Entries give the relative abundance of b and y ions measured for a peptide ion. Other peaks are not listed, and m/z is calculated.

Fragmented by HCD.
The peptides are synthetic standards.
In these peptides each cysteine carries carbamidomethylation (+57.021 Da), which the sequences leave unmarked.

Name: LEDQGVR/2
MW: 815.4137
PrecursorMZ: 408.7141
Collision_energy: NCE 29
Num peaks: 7
175.119 22 y1
243.134 22 b2
331.209 17 y3
358.161 2 b3
459.267 37 y4
574.294 100 y5
703.337 60 y6

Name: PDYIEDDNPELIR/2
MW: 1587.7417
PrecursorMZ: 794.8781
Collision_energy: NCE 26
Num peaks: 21
175.119 15 y1
213.087 55 b2
288.203 10 y2
376.150 88 b3
401.287 7 y3
489.234 23 b4
607.307 4 y10++
618.277 15 b5
627.382 29 y5
733.304 12 b6
741.425 22 y6
848.331 12 b7
856.452 22 y7
962.374 5 b8
971.479 44 y8
1100.522 100 y9
1188.469 3 b10
1213.606 37 y10
1376.669 23 y11
1414.637 4 b12
1491.696 11 y12

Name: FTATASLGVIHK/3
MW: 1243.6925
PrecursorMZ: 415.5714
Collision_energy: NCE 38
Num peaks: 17
147.113 14 y1
249.123 13 b2
277.176 3 y5++
284.172 100 y2
320.160 3 b3
333.719 3 y6++
377.235 2 y7++
397.256 35 y3
412.753 2 y8++
421.208 5 b4
492.245 1 b5
496.324 10 y4
553.346 58 y5
666.430 13 y6
753.462 22 y7
824.499 13 y8
925.547 5 y9

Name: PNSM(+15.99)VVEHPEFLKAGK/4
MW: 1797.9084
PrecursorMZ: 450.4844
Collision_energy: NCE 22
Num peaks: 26
212.103 18 b2
275.171 21 y3
332.213 12 y6++
342.863 21 y9+++
385.877 6 y10+++
396.734 6 y7++
403.266 15 y4
418.900 6 y11+++
445.261 100 y8++
446.170 30 b4
455.708 30 b8++
500.934 9 y13+++
513.790 36 y9++
529.945 55 y14+++
545.239 36 b5
567.959 61 y15+++
568.756 24 b10++
578.311 58 y10++
627.846 48 y11++
642.290 30 b11++
663.419 6 y6
677.380 33 y12++
698.832 18 b12++
750.898 6 y13++
773.350 6 b7
889.514 12 y8

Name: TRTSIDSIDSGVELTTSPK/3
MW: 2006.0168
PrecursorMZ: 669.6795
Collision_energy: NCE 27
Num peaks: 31
147.113 10 y1
244.166 21 y2
331.198 20 y3
381.193 9 b7++
432.245 14 y4
437.748 7 y8++
466.258 3 y9++
495.249 13 b9++
509.774 5 y10++
533.293 34 y5
538.765 10 b10++
559.320 14 b5
567.288 6 y11++
616.810 7 b12++
646.377 42 y6
674.347 22 b6
681.331 8 b13++
737.873 3 b14++
761.379 91 b7
775.420 100 y7
788.397 3 b15++
824.917 15 y16++
838.921 3 b16++
874.488 54 y8
931.509 45 y9
989.490 25 b9
1018.542 36 y10
1076.522 8 b10
1133.568 82 y11
1232.612 7 b12
1361.654 4 b13

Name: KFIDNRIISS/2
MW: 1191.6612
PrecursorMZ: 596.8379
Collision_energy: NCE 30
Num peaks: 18
106.050 2 y1
193.082 15 y2
276.171 20 b2
306.166 2 y3
387.716 10 b6++
389.255 10 b3
444.259 23 b7++
500.801 49 b8++
504.282 20 b4
544.317 26 b9++
575.351 3 y5
689.394 59 y6
774.426 5 b6
804.421 49 y7
887.510 8 b7
917.505 100 y8
1000.594 7 b8
1064.573 91 y9

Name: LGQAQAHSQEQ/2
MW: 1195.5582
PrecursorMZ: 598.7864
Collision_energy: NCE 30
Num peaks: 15
147.076 100 y1
171.113 40 b2
276.119 19 y2
299.171 87 b3
370.208 35 b4
461.230 30 b9++
498.267 18 b5
525.752 52 b10++
628.269 23 y5
699.306 50 y6
706.363 29 b7
898.401 69 y8
921.454 27 b9
1050.496 69 b10
1083.481 54 y10

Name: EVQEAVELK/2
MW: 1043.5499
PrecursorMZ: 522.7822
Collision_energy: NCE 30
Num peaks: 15
147.113 26 y1
229.118 24 b2
260.197 56 y2
280.176 3 y5++
357.177 7 b3
389.239 51 y3
408.727 12 y7++
458.261 3 y8++
486.219 2 b4
488.308 41 y4
557.257 9 b5
559.345 80 y5
688.388 100 y6
816.446 72 y7
915.515 1 y8

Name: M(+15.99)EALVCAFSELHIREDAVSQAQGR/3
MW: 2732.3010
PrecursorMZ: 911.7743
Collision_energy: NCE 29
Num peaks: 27
175.119 6 y1
277.085 34 b2
348.122 55 b3
431.236 2 y4
461.206 21 b4
560.275 6 b5
608.805 5 y11++
646.327 4 y6
665.347 7 y12++
733.877 7 y13++
745.395 2 y7
790.419 12 y14++
816.432 13 y8
837.411 2 b14++
854.940 15 y15++
898.456 20 y16++
931.459 2 y9
971.990 23 y17++
1007.509 33 y18++
1060.502 3 y10
1087.524 100 y19++
1088.014 99 b19++
1137.058 68 y20++
1187.562 2 b21++
1193.600 36 y21++
1229.119 25 y22++
1293.640 2 y23++

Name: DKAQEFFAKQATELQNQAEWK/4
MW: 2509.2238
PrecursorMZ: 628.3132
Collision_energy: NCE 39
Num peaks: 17
147.113 100 y1
244.129 14 b2
315.166 11 b3
333.192 86 y2
443.225 9 b4
462.235 23 y3
533.272 42 y4
572.267 23 b5
597.301 7 b10++
632.820 8 b11++
661.330 14 y5
719.336 14 b6
747.865 14 b13++
775.373 44 y6
804.407 13 b14++
866.404 12 b7
937.441 16 b8

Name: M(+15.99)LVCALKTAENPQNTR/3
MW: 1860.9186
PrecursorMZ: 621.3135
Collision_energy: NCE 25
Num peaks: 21
261.127 35 b2
308.164 25 y5++
360.195 43 b3
365.186 8 y6++
467.248 2 b8++
520.226 5 b4
567.288 8 b10++
579.797 10 y10++
591.263 5 b5
615.321 62 y5
624.310 8 b11++
636.339 10 y11++
671.857 15 y12++
704.347 12 b6
729.364 15 y6
751.873 100 y13++
801.407 95 y14++
857.949 15 y15++
929.444 5 y8
1030.491 10 y9
1247.612 5 b11

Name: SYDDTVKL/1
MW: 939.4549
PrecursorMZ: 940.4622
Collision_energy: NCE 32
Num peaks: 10
251.103 37 b2
260.197 100 y2
359.265 18 y3
366.130 37 b3
460.313 12 y4
481.157 30 b4
575.340 10 y5
582.204 61 b5
681.273 9 b6
690.367 8 y6

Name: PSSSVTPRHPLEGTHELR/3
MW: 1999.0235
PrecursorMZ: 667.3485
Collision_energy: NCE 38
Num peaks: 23
175.119 40 y1
185.092 29 b2
272.124 7 b3
288.203 53 y2
359.156 7 b4
526.280 4 y9++
554.305 7 y4
594.810 2 y10++
655.352 3 y5
712.374 32 y6
721.387 30 y12++
771.910 28 y13++
812.426 3 b8
821.445 18 y14++
841.416 20 y7
864.961 31 y15++
908.477 63 y16++
913.463 3 b17++
949.485 8 b9
951.993 100 y17++
954.500 12 y8
1051.553 35 y9
1188.612 14 y10

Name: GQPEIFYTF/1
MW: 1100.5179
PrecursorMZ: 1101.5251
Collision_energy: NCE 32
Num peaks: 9
166.086 10 y1
186.087 65 b2
267.134 40 y2
283.140 51 b3
412.183 100 b4
430.197 8 y3
525.267 47 b5
672.335 29 b6
835.398 10 b7